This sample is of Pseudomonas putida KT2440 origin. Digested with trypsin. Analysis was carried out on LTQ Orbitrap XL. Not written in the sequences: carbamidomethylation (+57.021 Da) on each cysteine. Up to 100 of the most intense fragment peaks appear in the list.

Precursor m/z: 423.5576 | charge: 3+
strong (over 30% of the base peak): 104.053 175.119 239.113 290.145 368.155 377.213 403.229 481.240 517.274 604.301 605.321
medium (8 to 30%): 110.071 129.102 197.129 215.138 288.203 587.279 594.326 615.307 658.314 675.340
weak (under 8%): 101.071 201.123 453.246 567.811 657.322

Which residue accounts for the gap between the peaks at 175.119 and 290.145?
Measured gap 115.026 versus residue mass 115.027: a match to aspartate (D).

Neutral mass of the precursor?
1267.651 Da; that is (m/z − 1.00728) times 3.

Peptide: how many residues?
11 residues.

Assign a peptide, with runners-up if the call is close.
THEIIASNLDR
Assignment confidence: 99%

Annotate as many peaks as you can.
H immonium (110.07) | y1 (175.12) | b2 (239.11) | y2 (290.15) | b3 (368.16) | y3 (403.23) | a4 (453.25) | b4 (481.24) | y4 (517.27) | y5-NH3 (587.28) | b5 (594.33) | y5 (604.30) | y6-NH3 (658.31) | y6 (675.34)

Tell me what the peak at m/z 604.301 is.
The annotation at m/z 604.301 is y5, which stands for the last 5 residues (SNLDR), charge 1+.

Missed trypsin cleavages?
It has none.

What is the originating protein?
tRNA uridine 5-carboxymethylaminomethyl modification enzyme MnmG (mnmG, Q88RW8), residues 252 to 262.

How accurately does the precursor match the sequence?
Error -0.9 ppm vs. calculated m/z 423.5580.